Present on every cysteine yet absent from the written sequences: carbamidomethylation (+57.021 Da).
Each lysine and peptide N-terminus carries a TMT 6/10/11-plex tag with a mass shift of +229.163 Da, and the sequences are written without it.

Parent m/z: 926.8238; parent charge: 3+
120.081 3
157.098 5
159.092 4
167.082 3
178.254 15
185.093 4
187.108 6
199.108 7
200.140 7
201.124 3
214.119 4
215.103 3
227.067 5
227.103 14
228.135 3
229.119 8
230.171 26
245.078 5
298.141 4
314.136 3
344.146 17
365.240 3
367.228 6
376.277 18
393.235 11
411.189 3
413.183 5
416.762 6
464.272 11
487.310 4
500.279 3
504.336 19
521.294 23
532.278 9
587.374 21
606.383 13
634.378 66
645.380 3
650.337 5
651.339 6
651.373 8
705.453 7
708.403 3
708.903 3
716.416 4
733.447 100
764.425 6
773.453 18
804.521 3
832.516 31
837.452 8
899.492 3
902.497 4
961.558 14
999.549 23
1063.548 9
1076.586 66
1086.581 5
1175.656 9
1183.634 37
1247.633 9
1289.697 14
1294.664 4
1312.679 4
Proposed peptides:
  YAGLVVEDVNIEPSPEWM[+15.9949]QK (very strong)
Modifications: oxidation on M18; Calculated monoisotopic mass: 2777.4352 Da; Matched intensity: 91%; Cleavages seen: 16 of 19; Organism: Desulfitobacterium hafniense; Measured neutral mass: 2777.450 Da
Assignments: {"157.10": "internal PS-28", "159.09": "imm. W", "167.08": "internal PS-18", "185.09": "internal PS", "187.11": "internal DV-28", "199.11": "internal EP-28", "200.14": "internal NI-28", "201.12": "internal VE-28", "214.12": "internal VN", "215.10": "internal DV", "227.07": "internal ED-18", "227.10": "internal EP", "228.14": "internal NI", "229.12": "internal VE", "230.17": "cleaved tag", "245.08": "internal ED", "314.14": "internal EPS", "344.15": "internal VED", "365.24": "a_1", "376.28": "y_1", "393.24": "b_1", "411.19": "internal EPSP", "413.18": "internal PEW", "464.27": "b_2", "487.31": "y_2-17", "500.28": "y_6-64^2+", "504.34": "y_2", "521.29": "b_3", "532.28": "y_6^2+", "587.37": "y_3-64", "606.38": "a_4", "634.38": "b_4", "651.37": "y_3", "705.45": "a_5", "733.45": "b_5", "773.45": "y_4-64", "804.52": "a_6", "832.52": "b_6", "837.45": "y_4", "902.50": "y_5-64", "961.56": "b_7", "999.55": "y_6-64", "1063.55": "y_6", "1076.59": "b_8", "1086.58": "y_7-64", "1175.66": "b_9", "1183.63": "y_8-64", "1247.63": "y_8", "1289.70": "b_10", "1312.68": "y_9-64"}

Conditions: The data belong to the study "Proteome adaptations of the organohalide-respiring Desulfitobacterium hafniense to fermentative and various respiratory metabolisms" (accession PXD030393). The material is from Desulfitobacterium hafniense DCB-2. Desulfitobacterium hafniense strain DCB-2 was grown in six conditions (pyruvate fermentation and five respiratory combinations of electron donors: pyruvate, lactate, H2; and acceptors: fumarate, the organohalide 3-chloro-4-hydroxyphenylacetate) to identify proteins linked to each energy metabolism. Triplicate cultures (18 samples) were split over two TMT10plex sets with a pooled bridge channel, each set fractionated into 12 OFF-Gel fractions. The sample: strain: DCB-2; material: cells; extract: OFF-Gel peptide fraction; fraction: 01. Digestion protease: trypsin. Instrument and fragmentation method: Orbitrap Fusion Lumos, HCD.